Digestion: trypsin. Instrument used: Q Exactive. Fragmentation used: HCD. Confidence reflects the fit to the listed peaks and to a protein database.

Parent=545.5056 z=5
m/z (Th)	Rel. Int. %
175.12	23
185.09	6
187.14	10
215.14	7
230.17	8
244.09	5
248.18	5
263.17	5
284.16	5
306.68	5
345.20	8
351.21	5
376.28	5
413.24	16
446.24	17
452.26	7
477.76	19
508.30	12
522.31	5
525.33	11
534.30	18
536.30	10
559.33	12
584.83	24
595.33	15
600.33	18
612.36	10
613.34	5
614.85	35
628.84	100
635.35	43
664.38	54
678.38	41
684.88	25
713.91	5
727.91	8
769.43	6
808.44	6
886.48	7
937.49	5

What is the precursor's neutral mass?
Take the m/z, subtract 1.00728, multiply what remains by 5, and you get 2722.492 Da.

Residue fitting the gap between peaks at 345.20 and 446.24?
Difference 101.04, in line with threonine (T) (residue mass 101.05).

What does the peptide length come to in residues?
Its length is 23 residues.

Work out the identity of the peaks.
y1 at 175.12; y4 at 525.33; y4 2+ at 263.17; y5 at 612.36; y5 2+ at 306.68; y7 2+ at 413.24; y8 2+ at 477.76; y9 2+ at 534.30; y10 2+ at 584.83; y11 2+ at 635.35; y12 2+ at 684.88; b1 at 345.20; b2 at 446.24; b3 at 559.33; b6 2+ at 452.26; b8 2+ at 536.30; b9 2+ at 600.33; b10 2+ at 628.84; b11 2+ at 678.38; b12 2+ at 727.91; y4-NH3 at 508.30; y5-NH3 at 595.33; y7-NH3 at 808.44; y8-NH3 at 937.49; b6-NH3 at 886.48; b13-H2O 2+ at 769.43; internal SP at 185.09; internal TL-CO at 187.14; internal TL at 215.14; internal EN at 244.09; internal VSP at 284.16; internal PPR at 351.21; intact tag at 230.17

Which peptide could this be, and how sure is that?
[TMT6plex]-DTLTSRPAQGVVTTLENVSPPRR (very strong)

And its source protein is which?
Fibronectin (FN1, P02751), residues 1888 to 1910.

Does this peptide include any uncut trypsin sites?
1 skipped, after R22.